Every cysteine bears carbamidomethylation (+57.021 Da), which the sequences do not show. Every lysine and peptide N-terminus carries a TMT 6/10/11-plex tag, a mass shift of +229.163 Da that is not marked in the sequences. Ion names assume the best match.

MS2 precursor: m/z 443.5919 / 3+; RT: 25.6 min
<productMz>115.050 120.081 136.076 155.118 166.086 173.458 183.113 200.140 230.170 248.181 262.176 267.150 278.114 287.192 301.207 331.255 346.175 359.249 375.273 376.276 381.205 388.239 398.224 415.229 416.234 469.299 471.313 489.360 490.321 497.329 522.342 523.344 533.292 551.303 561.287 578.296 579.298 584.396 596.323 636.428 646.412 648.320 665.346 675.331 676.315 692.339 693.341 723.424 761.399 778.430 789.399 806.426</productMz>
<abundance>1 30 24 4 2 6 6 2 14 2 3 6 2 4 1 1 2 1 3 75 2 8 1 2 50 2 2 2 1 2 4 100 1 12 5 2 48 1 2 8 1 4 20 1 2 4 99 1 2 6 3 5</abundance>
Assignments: y1 (376.276) | y2 (523.344) | y2++ (262.176) | y3 (636.428) | b1 (287.192) | b2 (416.234) | b3 (579.298) | b4 (693.341) | b5 (806.426) | y1-NH3 (359.249) | b2-H2O (398.224) | b3-H2O (561.287) | b4-H2O (675.331) | b4-NH3 (676.315) | b5-NH3 (789.399) | a2 (388.239) | a3 (551.303) | a4 (665.346) | a5 (778.430) | internal YN (278.114) | imm. F (120.081) | imm. Y (136.076) | whole tag (230.170)
Top candidate: GEYNIFK
Probability: 99%
Other contenders: -
PTMs: only the fixed ones
Formula: C57[13C]8H99N11[15N]2O16
Calculated mass: 1327.7542 Da
Intensity explained: 88%
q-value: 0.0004

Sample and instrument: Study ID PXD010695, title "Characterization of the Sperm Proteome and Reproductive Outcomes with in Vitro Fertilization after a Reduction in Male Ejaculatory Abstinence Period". The sample derives from Homo sapiens. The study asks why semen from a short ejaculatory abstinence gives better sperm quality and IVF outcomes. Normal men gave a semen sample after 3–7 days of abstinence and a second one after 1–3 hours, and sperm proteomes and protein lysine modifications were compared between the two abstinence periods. Sample conditions: material: sperm from semen; clinical group: normal. Digested with trypsin. Instrument = Orbitrap Fusion; fragmentation = HCD.